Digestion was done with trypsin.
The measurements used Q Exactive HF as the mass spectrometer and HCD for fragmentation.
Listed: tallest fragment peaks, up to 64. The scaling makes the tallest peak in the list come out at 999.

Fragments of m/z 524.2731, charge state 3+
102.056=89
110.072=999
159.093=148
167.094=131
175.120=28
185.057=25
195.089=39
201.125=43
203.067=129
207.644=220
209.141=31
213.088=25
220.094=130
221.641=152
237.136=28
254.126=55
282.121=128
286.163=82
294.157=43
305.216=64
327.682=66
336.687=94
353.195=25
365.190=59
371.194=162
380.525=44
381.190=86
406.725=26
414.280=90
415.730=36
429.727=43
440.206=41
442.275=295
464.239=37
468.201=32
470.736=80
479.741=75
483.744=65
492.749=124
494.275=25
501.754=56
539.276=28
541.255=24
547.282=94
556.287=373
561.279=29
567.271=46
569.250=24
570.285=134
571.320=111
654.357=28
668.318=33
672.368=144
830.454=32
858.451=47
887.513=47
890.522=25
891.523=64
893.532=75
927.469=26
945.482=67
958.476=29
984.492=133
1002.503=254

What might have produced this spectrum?
[TMTpro]-HETWSGHVISN
Confidence in the match: very strong

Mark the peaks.
102.056 = imm E | 110.072 = imm H | 159.093 = imm W | 167.094 = int GH-CO | 195.089 = int GH | 201.125 = int IS | 203.067 = y2-NH3 | 209.141 = int HV-CO | 220.094 = y2 | 221.641 = b1 2+ | 237.136 = int HV | 282.121 = int SGH | 286.163 = b2 2+ | 294.157 = int GHV | 305.216 = tag ion | 327.682 = b3-H2O 2+ | 336.687 = b3 2+ | 381.190 = int SGHV | 414.280 = a1 | 429.727 = b4 2+ | 442.275 = b1 | 464.239 = b5-H2O 2+ | 468.201 = int WSGH | 492.749 = b6-H2O 2+ | 501.754 = b6 2+ | 561.279 = b7-H2O 2+ | 570.285 = b7 2+ | 571.320 = b2 | 654.357 = b3-H2O | 672.368 = b3 | 830.454 = a4 | 858.451 = b4 | 927.469 = b5-H2O | 945.482 = b5 | 984.492 = b6-H2O | 1002.503 = b6

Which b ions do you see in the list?
b1, b2, b3, b4, b5, b6 and b7.

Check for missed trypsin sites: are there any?
Missed sites: 0.

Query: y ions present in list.
y2.